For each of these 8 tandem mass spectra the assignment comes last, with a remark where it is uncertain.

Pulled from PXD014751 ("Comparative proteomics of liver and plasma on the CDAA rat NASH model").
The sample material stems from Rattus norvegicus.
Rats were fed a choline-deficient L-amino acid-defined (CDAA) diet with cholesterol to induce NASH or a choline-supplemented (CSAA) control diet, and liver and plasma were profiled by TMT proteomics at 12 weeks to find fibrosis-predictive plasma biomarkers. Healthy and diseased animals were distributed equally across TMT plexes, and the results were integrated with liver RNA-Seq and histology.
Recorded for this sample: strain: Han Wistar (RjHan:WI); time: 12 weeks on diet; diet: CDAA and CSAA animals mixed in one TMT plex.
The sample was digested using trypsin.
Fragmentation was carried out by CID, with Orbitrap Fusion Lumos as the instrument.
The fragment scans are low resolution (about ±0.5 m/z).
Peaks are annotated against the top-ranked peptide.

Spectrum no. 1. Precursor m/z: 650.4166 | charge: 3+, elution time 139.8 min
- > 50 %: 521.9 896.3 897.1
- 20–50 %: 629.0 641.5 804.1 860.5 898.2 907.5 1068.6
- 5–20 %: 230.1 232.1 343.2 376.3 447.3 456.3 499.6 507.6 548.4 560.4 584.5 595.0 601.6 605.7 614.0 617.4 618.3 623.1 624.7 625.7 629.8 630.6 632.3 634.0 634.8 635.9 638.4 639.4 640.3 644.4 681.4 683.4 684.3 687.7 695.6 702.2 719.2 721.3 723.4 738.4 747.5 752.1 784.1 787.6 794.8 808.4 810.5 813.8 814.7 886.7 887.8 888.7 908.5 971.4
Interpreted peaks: 343.2 -> b1 | 376.3 -> y1 | 447.3 -> y2 | 456.3 -> b2 | 521.9 -> b5++ | 560.4 -> y3 | 584.5 -> b3 | 614.0 -> b7++ | 683.4 -> y8++ | 695.6 -> b8++ | 723.4 -> y4 | 747.5 -> y9++ | 752.1 -> b9++ | 787.6 -> b10++ | 804.1 -> y10++ | 810.5 -> y5 | 907.5 -> y6 | 908.5 -> y6 isotope
Top hit: [+229.1629]-LLQTK[+229.1629]PSYLAK[+229.1629]
Assignment confidence: secure
Bond coverage: 9 of 10; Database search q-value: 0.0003; Order not shown by the fragments: T4-K5

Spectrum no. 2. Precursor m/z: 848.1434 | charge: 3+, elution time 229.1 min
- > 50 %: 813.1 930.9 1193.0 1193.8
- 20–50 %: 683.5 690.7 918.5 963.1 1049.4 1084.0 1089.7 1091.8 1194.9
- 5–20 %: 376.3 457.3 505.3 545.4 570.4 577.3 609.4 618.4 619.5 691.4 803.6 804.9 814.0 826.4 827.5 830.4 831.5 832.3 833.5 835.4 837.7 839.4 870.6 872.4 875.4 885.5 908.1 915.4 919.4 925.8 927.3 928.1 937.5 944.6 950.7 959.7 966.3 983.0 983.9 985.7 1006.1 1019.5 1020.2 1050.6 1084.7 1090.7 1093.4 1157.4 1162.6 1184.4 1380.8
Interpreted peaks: 376.3 -> y1 | 505.3 -> y2 | 545.4 -> y6++ | 577.3 -> b3 | 609.4 -> y7++ | 618.4 -> y3 | 691.4 -> y8++ | 803.6 -> b5 | 813.1 -> y10++ | 870.6 -> y11++ | 918.5 -> b6 | 919.4 -> b6 isotope | 927.3 -> y12++ | 963.1 -> b13++ | 1049.4 -> b7 | 1050.6 -> b7 isotope | 1089.7 -> y6 | 1090.7 -> y6 isotope | 1091.8 -> y15++ | 1162.6 -> b8 | 1380.8 -> y8
Top hit: [+229.1629]-MSEILDMIYQGGK[+229.1629]LEK[+229.1629]
Assignment confidence: secure
Bond coverage: 12 of 15; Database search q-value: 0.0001; Order not shown by the fragments: S2-E3, G11-K13

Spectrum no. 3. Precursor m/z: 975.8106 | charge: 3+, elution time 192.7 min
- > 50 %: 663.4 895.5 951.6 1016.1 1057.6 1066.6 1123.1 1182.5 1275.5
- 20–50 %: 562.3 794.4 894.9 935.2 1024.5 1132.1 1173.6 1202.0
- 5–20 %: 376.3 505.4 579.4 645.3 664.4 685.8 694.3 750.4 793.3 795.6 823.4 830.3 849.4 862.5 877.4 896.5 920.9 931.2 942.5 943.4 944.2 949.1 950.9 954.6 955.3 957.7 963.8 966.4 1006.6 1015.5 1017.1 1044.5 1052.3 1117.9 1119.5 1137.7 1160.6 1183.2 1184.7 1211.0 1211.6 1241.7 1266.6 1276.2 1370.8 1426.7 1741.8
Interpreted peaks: 376.3 -> y1 | 505.4 -> y2 | 562.3 -> y3 | 579.4 -> b3 | 645.3 -> y4-H2O | 663.4 -> y4 | 664.4 -> y4 isotope | 685.8 -> b10++ | 694.3 -> b4 | 750.4 -> b11++ | 794.4 -> y5 | 795.6 -> y5 isotope | 823.4 -> b5 | 830.3 -> b12++ | 862.5 -> y13-H2O++ | 877.4 -> y6-H2O | 894.9 -> b13++ | 895.5 -> y6 | 896.5 -> y6 isotope | 951.6 -> b14++ | 1016.1 -> b15++ | 1024.5 -> y7 | 1057.6 -> b16-H2O++ | 1066.6 -> b16++ | 1123.1 -> b17-H2O++ | 1132.1 -> b17++ | 1137.7 -> y8 | 1173.6 -> b18-H2O++ or y18++ | 1182.5 -> b18++ | 1184.7 -> b8 | 1202.0 -> b19-H2O++ | 1211.0 -> b19++ | 1241.7 -> b9 | 1266.6 -> y9 | 1275.5 -> b20++ | 1370.8 -> b10 | 1426.7 -> y10 | 1741.8 -> y13
Top hit: [+229.1629]-VIHN[+0.9840]EFTLGEEC[+57.0215]ELETMTGEK[+229.1629]
Assignment confidence: probable
Bond coverage: 16 of 20; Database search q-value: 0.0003; Order not shown by the fragments: V1-H3, F6-L8

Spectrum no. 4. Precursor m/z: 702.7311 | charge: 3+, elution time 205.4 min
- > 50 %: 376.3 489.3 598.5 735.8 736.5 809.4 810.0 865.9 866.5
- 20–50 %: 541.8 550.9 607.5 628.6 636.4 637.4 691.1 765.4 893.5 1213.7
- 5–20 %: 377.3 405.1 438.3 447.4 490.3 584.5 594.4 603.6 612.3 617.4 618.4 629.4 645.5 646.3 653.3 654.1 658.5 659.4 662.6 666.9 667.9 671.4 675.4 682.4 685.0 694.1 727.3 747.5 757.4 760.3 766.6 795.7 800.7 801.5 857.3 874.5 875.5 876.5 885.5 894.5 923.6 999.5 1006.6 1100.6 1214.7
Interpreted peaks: 376.3 -> y1 | 377.3 -> y1 isotope | 447.4 -> y5++ | 489.3 -> y2 | 490.3 -> y2 isotope | 541.8 -> b8-H2O++ | 550.9 -> b8++ | 598.5 -> b9-H2O++ | 607.5 -> b9++ | 636.4 -> y3 | 637.4 -> y3 isotope | 662.6 -> b10-H2O++ | 671.4 -> b10++ | 675.4 -> y9++ | 735.8 -> b11++ | 747.5 -> y4-H2O | 757.4 -> b5 | 765.4 -> y4 | 766.6 -> y4 isotope | 809.4 -> b12++ | 865.9 -> b13++ | 876.5 -> y5-NH3 | 885.5 -> b6 | 893.5 -> y5 | 894.5 -> y5 isotope | 999.5 -> b7 | 1006.6 -> y6 | 1100.6 -> b8 | 1213.7 -> b9 | 1214.7 -> b9 isotope
Top hit: [+229.1629]-VEAVEQNTLQEFLK[+229.1629]
Assignment confidence: secure
Bond coverage: 9 of 13; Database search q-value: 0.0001; Order not shown by the fragments: V1-E5

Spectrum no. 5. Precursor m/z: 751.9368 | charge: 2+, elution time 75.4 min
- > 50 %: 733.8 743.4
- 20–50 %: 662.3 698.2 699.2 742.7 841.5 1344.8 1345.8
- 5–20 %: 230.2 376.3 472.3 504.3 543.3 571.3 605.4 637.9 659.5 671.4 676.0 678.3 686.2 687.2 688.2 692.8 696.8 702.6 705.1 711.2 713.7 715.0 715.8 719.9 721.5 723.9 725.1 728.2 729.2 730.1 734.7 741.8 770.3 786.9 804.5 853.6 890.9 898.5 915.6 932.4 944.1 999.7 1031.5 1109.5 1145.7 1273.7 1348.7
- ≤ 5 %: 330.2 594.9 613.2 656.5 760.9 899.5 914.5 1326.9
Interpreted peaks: 330.2 -> a1 | 376.3 -> y1 | 472.3 -> b2 | 504.3 -> y2 | 543.3 -> a3 | 571.3 -> b3 | 605.4 -> y3 | 662.3 -> y4 | 671.4 -> a4 | 733.8 -> y5 | 734.7 -> y5 isotope | 743.4 -> precursor-H2O++ | 770.3 -> b5 | 804.5 -> y6 | 841.5 -> b6 | 898.5 -> b7 | 899.5 -> b7 isotope | 914.5 -> y7-H2O | 915.6 -> y7-NH3 | 932.4 -> y7 | 999.7 -> b8 | 1031.5 -> y8 | 1109.5 -> b9-H2O | 1145.7 -> y9
Top hit: [+229.1629]-QNVQAAGTQK[+229.1629]
Assignment confidence: secure
Bond coverage: 9 of 9; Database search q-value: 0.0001; Order not shown by the fragments: none

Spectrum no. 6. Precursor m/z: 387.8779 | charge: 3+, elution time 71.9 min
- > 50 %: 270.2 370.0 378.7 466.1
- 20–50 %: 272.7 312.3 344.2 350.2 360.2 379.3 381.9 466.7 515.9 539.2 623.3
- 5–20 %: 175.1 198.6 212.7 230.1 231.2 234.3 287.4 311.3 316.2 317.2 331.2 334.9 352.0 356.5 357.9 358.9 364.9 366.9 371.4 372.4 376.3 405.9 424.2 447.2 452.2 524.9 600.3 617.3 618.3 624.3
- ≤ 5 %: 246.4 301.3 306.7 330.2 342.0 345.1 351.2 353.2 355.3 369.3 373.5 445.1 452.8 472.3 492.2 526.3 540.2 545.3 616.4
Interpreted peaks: 212.7 -> b2++ | 231.2 -> y2 | 270.2 -> b3++ | 311.3 -> b7+++ | 312.3 -> y6++ | 344.2 -> b8+++ | 350.2 -> y3-H2O | 351.2 -> y3-H2O isotope | 370.0 -> y7++ | 381.9 -> precursor-H2O+++ | 424.2 -> b2 | 466.1 -> b7++ | 515.9 -> b8++ | 526.3 -> y5 | 539.2 -> b3 | 540.2 -> b3 isotope | 618.3 -> b4-H2O | 623.3 -> y6 | 624.3 -> y6 isotope
Top hit: [+229.1629]-GHDPSAHVL
Assignment confidence: secure
Bond coverage: 5 of 8; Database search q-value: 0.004; Order not shown by the fragments: G1-H2, S5-H7

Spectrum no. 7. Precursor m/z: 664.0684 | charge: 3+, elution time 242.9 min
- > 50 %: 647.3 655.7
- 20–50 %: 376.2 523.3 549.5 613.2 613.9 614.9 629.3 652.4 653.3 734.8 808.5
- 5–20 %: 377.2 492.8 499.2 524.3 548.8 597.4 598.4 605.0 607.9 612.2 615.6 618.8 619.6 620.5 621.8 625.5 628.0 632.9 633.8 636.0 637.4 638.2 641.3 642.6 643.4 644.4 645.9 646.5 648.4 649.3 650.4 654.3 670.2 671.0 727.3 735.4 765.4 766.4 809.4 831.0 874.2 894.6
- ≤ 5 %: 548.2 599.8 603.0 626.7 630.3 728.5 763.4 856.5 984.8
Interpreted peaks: 376.2 -> y1 | 377.2 -> y1 isotope | 523.3 -> y2 | 524.3 -> y2 isotope | 548.8 -> b8++ | 613.2 -> b9++ | 652.4 -> y3 | 653.3 -> y3 isotope | 670.2 -> b10++ | 727.3 -> b5 | 734.8 -> b11++ | 765.4 -> y4 | 894.6 -> y5
Top hit: [+229.1629]-AISILQQLEIEFK[+229.1629]
Assignment confidence: probable
Bond coverage: 6 of 12; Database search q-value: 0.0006; Order not shown by the fragments: A1-L5, Q6-L8

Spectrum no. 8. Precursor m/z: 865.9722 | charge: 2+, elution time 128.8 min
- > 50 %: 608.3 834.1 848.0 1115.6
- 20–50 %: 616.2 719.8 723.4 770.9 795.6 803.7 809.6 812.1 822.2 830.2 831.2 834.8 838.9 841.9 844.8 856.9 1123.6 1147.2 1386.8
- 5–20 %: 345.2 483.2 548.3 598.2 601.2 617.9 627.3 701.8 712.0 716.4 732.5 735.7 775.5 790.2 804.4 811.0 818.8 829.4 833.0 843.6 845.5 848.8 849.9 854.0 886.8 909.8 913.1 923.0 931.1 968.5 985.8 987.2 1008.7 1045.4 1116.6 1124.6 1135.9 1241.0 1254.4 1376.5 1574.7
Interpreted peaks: 345.2 -> b1 | 598.2 -> b4-H2O | 608.3 -> y3 | 616.2 -> b4 | 723.4 -> y4 | 804.4 -> y5-H2O | 856.9 -> precursor-H2O++ | 1008.7 -> b8 | 1115.6 -> y8 | 1116.6 -> y8 isotope | 1123.6 -> b9 | 1124.6 -> b9 isotope | 1386.8 -> y11
Top hit: [+229.1629]-N[+0.9840]PSSPPVVDTMK[+229.1629]
Assignment confidence: uncertain